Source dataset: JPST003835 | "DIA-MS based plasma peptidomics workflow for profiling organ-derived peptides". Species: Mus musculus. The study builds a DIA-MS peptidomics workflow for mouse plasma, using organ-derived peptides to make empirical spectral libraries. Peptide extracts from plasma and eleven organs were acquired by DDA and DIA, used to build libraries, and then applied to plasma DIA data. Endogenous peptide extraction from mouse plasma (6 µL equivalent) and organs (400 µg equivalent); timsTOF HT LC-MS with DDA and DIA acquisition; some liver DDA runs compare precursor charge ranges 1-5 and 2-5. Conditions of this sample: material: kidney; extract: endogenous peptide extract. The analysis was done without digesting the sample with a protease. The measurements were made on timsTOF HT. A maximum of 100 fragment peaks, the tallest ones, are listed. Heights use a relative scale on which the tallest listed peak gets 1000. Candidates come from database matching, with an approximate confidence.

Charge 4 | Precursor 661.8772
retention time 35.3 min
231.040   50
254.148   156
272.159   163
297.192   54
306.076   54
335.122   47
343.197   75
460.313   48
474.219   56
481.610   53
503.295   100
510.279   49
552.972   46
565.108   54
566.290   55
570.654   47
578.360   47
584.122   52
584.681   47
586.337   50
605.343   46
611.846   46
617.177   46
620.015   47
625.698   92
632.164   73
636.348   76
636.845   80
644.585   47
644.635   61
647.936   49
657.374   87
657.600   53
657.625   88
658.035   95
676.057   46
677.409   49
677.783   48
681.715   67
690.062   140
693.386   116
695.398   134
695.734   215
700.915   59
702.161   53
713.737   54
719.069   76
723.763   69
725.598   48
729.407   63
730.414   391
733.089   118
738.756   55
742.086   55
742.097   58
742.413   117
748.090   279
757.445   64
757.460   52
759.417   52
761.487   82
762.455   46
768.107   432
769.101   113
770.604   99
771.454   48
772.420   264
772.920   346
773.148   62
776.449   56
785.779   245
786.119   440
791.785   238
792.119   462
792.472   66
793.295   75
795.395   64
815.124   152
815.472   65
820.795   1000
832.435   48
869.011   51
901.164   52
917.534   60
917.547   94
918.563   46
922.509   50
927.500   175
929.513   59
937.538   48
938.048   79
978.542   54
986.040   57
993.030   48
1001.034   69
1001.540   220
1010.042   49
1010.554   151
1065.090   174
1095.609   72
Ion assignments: 460.313: y4 | 917.547: y8 | 700.915: y12^2 | 869.011: y15^2 | 937.538: y16^2 | 730.414: y19^3 | 768.107: y20^3 | 791.785: y21^3 | 820.795: y22^3 | 272.159: b3 | 343.197: b4 | 757.445: b14^2 | 254.148: b3-H2O | 1010.554: b19-H2O^2 | 657.374: prec-H2O^4 | 657.625: prec-NH3^4 | 503.295: int. NFKL | 586.337: int. PVNFK | 792.119: y21^3 13C | 938.048: y16^2 13C
Hits:
* ALSALSDLHAHKLRVDPVNFKLLS | 0.90
PTMs: none
Monoisotopic mass: 2643.4861 Da
Precursor error: -2.4 ppm
Cleavages seen: 10 of 23